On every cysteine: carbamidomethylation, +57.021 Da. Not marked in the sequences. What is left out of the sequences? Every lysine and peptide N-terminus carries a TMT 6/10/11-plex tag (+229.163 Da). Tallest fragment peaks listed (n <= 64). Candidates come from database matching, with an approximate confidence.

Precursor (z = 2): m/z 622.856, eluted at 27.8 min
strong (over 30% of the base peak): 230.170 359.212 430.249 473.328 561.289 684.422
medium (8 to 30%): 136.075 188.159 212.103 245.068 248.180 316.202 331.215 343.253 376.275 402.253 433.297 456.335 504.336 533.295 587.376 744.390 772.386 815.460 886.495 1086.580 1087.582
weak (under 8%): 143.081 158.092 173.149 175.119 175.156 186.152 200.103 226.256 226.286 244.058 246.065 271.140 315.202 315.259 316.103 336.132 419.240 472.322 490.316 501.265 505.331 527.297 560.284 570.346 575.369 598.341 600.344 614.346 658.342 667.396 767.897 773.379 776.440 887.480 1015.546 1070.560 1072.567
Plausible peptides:
1) EAMPNPK, confident, 99%
Modifications: only the fixed ones; Chemical formula: C49[13C]8H95N11[15N]2O15S; Calculated mass: 1243.7000 Da; Matched intensity: 67%; Backbone bonds with an ion: 6 of 6; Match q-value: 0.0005; Protein: Kinesin-like protein KIF23 (KIF23, Q02241); Measured neutral mass: 1243.697 Da; Residues whose order the peaks leave open: none
Peak assignments: 212.103: internal-PN; 230.170: cleaved tag; 331.215: a1+; 359.212: b1+; 376.275: y1+; 402.253: a2+; 430.249: b2+; 473.328: y2+; 533.295: a3+; 561.289: b3+; 570.346: y3-NH3+; 587.376: y3+; 614.346: parent-NH3++; 658.342: b4+; 667.396: y4-NH3+; 684.422: y4+; 744.390: a5+; 772.386: b5+; 815.460: y5+; 886.495: y6+

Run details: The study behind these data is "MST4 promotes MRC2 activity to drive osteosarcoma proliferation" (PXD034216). Sampled organism(s): Homo sapiens. Experimental condition: strain: SaOS-2; material: osteosarcoma cells; tmt mix: MST4 overexpression and empty vector control, three replicates each. Proteins were cut into peptides with trypsin. Tandem mass spectra were obtained on Orbitrap Fusion by means of HCD fragmentation.